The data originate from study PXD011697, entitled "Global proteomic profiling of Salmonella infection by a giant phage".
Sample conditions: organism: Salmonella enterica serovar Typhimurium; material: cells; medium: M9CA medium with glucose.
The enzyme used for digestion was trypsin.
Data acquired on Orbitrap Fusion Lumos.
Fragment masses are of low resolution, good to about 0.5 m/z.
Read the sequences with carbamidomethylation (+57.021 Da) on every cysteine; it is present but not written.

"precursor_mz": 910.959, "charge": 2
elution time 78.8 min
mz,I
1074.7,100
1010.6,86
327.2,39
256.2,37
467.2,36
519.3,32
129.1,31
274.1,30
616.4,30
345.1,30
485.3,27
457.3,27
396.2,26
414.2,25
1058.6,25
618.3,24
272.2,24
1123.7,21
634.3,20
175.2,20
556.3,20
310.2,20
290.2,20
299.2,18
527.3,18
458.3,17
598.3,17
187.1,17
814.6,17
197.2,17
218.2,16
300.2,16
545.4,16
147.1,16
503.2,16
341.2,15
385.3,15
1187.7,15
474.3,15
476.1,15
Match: ADSAMSALPVLM(ox)VTAEAK
Probability correct: 99%
Close rivals: none found
Mods: oxidation on M12
Chemical formula: C77H133N19O27S2
Monoisotopic mass: 1819.9060 Da
Order not shown by the fragments: A1-D2, S6-A7, P9-M12, T14-E16
Annotated peaks: 147.1 is y1 | 218.2 is y2 | 519.3 is y5 | 618.3 is y6 | 1074.7 is y10 | 1187.7 is y11 | 187.1 is b2 | 274.1 is b3 | 345.1 is b4 | 476.1 is b5 | 634.3 is b7 | 129.1 is y1-H2O | 256.2 is b3-H2O | 327.2 is b4-H2O | 545.4 is b6-H2O